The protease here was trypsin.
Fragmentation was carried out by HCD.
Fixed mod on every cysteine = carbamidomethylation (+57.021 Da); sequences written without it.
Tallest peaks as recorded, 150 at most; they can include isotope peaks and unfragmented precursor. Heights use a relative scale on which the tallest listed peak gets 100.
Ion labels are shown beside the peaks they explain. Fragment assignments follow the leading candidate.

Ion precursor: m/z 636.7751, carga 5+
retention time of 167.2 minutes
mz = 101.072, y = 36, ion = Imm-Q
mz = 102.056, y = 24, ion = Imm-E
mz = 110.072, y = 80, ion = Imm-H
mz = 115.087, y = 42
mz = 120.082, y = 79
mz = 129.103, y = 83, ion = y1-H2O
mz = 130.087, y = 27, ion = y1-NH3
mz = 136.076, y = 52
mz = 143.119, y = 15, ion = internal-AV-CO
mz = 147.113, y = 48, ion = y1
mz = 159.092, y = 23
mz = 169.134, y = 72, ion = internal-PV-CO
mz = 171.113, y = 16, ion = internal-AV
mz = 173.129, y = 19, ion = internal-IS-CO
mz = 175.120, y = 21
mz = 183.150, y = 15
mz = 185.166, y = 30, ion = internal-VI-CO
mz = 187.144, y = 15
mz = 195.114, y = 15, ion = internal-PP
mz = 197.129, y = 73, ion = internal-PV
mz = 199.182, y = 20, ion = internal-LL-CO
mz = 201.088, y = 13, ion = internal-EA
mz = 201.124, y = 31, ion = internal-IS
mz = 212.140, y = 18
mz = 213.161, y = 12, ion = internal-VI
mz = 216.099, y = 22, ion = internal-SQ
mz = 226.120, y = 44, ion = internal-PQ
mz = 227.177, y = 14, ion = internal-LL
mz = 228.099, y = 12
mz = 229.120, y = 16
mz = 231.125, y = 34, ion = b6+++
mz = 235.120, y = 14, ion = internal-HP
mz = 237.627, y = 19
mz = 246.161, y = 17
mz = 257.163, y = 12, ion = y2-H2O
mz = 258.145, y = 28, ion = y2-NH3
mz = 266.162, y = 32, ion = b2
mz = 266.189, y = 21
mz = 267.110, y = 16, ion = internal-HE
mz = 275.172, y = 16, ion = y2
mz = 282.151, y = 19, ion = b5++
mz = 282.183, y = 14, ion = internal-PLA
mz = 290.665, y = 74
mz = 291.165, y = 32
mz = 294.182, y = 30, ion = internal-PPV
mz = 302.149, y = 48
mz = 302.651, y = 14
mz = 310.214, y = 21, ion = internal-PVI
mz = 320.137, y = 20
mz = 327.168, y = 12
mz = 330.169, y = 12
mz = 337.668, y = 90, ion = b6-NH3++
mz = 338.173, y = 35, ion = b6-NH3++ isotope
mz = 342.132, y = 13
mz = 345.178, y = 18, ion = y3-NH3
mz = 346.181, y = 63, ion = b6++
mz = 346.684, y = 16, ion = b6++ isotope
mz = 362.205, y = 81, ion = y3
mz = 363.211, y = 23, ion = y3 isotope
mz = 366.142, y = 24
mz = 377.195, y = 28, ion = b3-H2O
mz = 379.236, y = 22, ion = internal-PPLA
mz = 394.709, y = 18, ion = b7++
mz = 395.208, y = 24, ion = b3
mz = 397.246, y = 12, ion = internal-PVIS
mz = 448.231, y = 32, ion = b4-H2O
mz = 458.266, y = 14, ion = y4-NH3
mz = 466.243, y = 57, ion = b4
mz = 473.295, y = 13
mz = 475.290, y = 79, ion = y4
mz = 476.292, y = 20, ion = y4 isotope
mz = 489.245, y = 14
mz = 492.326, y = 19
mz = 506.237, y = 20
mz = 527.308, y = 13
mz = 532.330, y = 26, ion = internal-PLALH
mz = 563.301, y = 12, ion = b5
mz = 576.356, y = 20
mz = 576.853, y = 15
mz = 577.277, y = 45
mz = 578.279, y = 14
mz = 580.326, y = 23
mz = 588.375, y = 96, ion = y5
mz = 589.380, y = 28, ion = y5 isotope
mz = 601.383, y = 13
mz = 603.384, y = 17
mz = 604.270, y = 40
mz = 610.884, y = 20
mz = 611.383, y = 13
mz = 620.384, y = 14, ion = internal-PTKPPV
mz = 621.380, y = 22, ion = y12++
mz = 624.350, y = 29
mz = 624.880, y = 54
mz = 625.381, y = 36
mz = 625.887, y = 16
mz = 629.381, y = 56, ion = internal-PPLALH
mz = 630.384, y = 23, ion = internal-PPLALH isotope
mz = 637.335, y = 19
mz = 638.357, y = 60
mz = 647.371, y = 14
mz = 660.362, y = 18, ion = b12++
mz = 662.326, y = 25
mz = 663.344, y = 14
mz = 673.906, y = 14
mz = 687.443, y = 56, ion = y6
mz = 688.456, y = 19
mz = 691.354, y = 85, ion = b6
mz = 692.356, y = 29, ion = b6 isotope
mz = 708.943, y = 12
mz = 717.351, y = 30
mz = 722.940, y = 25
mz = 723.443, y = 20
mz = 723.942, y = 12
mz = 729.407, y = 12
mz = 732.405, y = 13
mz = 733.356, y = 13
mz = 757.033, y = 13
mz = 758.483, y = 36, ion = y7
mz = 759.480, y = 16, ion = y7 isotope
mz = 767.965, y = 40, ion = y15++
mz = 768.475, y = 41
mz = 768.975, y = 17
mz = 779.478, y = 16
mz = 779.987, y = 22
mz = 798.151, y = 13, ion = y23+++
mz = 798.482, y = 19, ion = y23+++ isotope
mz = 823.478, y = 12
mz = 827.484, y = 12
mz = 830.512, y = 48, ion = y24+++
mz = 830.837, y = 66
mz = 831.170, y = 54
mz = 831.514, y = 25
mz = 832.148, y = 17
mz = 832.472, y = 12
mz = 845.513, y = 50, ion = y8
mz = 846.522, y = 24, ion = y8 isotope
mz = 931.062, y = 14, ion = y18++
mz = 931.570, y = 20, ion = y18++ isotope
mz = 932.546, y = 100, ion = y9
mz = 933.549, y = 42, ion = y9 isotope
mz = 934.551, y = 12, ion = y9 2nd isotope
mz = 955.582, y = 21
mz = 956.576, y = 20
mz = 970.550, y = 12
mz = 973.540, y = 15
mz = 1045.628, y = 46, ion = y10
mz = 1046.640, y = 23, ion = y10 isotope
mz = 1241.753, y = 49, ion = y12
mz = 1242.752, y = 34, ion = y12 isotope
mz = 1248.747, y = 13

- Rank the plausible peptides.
  KHEAPQPPLALHPTKPPVPVISSAVLLSQK
Confidence: 0.99

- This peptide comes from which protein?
  Ectopic P granules protein 5 homolog (EPG5, Q9HCE0), residues 1502 to 1531.

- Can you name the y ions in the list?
  y1, y2, y3, y4, y5, y6, y7, y8, y9, y10, y12, y15, y18, y23 and y24.